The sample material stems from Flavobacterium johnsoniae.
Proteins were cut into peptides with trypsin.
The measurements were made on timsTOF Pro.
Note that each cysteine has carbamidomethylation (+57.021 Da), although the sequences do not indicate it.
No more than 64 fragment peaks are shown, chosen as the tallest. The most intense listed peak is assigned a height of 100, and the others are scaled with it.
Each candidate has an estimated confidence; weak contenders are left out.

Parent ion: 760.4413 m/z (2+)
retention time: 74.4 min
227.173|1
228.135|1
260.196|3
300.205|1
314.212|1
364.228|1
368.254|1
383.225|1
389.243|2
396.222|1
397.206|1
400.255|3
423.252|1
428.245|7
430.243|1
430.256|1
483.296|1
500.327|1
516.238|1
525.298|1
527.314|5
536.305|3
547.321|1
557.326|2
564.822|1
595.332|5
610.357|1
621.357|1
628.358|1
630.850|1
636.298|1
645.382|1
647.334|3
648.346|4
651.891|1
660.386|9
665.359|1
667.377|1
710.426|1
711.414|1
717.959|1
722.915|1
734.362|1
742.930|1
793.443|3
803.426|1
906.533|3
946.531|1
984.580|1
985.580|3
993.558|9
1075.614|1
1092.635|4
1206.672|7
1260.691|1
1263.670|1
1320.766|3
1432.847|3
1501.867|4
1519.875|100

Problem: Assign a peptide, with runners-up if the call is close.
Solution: SLLNVSLKEFELK (very strong, 99%)

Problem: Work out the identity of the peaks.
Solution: y2 260.196, y3 389.243, y4 536.305, y5 665.359, y6 793.443, y7 906.533, y8 993.558, y9 1092.635, y10 1206.672, y11++ 660.386, y12 1432.847, b3 314.212, b4 428.245, b5 527.314, b9 984.580, b11 1260.691, b11++ 630.850, y5-H2O 647.334, y9-NH3 1075.614, y10-NH3++ 595.332, b10-H2O++ 557.326, a4 400.255, p 1519.875

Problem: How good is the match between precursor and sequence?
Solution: m/z calculated: 760.4401. Resulting error: +1.5 ppm.